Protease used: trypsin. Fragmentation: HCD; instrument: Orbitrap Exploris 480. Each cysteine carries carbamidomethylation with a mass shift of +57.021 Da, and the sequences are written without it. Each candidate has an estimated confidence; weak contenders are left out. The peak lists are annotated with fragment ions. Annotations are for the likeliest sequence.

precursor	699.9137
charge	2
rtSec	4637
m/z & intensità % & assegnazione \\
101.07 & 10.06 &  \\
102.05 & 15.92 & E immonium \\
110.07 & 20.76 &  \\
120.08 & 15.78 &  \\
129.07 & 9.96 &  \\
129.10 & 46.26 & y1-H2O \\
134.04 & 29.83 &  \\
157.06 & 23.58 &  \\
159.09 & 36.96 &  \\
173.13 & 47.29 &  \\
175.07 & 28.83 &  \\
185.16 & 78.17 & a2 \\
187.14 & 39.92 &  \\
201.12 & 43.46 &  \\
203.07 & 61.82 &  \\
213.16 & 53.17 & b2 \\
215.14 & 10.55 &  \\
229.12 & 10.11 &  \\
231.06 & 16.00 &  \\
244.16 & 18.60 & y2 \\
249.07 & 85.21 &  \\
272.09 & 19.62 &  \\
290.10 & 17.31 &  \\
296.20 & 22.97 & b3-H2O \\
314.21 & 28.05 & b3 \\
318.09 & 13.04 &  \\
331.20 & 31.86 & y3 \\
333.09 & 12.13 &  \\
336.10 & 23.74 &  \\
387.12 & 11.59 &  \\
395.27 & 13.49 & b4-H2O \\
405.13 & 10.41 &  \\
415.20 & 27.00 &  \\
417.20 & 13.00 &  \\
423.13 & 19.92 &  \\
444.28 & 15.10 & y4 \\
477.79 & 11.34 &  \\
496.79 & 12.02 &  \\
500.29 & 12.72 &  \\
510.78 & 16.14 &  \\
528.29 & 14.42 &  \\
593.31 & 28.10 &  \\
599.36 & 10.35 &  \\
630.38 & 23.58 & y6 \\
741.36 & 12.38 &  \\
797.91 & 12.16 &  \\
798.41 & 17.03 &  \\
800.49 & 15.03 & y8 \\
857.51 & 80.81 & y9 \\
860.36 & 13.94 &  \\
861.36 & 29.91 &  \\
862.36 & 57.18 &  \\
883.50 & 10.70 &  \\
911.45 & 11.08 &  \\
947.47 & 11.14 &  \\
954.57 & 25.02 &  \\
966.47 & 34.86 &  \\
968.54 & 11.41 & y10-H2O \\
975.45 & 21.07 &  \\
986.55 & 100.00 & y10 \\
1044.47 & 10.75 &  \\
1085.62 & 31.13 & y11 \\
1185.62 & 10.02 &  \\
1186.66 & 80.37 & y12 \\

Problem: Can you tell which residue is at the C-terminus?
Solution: Lysine, written K.

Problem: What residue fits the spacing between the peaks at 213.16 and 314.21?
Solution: The observed gap, 101.05, agrees with the residue mass of threonine (T), 101.05.

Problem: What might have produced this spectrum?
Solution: IVTVEGGLSVISPK
Match confidence: 99%